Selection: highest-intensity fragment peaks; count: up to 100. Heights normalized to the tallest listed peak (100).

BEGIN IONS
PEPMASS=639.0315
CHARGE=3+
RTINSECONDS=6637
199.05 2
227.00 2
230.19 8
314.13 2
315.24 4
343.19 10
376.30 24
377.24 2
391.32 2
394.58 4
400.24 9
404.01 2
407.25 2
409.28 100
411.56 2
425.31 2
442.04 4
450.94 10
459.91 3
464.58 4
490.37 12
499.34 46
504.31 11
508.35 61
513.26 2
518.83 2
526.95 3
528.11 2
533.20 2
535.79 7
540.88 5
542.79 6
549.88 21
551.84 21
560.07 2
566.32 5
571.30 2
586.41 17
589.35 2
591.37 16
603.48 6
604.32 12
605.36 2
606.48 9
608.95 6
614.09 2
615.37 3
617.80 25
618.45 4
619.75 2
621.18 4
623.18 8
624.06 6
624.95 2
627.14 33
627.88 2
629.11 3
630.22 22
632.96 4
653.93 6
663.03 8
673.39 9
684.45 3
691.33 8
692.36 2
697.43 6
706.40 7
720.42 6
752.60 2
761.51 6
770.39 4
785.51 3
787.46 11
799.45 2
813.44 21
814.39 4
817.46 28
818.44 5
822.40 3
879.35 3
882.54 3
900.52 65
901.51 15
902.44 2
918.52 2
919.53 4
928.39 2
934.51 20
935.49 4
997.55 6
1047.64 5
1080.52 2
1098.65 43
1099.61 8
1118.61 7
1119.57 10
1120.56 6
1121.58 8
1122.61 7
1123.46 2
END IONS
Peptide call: (tmt)-LIDLESPTPESQK(tmt) (confident, 99%)
Modifications: a TMT 6/10/11-plex tag on the N-terminus and a TMT 6/10/11-plex tag on K13
Explained intensity: 59%
Backbone bonds with an ion: 10 of 12
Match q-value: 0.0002
Protein's organism: Homo sapiens
Measured neutral mass: 1914.073 Da
Fragment ions: a1+ (315.24); b1+ (343.19); y1+ (376.30); y1+ isotope (377.24); y5++ (409.28); b6++ or y6-H2O++ (450.94); y6++ (459.91); b7-H2O++ (490.37); b7++ (499.34); y2+ (504.31); y7++ (508.35); b8++ (549.88); y8++ (551.84); y3+ (591.37); b4+ (684.45); b11++ (706.40); y4+ (720.42); b12++ (770.39); y5-H2O+ (799.45); b5+ (813.44); b5+ isotope (814.39); y5+ (817.46); y5+ isotope (818.44); b6-H2O+ (882.54); b6+ (900.52); b6+ isotope (901.51); y6+ (918.52); b7+ (997.55); b8+ (1098.65); b8+ isotope (1099.61)

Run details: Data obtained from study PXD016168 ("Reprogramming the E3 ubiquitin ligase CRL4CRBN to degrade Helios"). In terms of species, the sample is from Homo sapiens. The sample: run type: fraction series; strain: Jurkat; material: cells; health: T-cell acute lymphoblastic leukemia cell line; time: 4 hours; tmt channels: vehicle (DMSO) x3, ALV1 1 µM, ALV2 1 µM; fraction: 4. Proteins were cut into peptides with trypsin. For these measurements the instrument was Orbitrap Fusion Lumos and fragmentation was done by CID. Fragment m/z values are accurate only to about 0.5.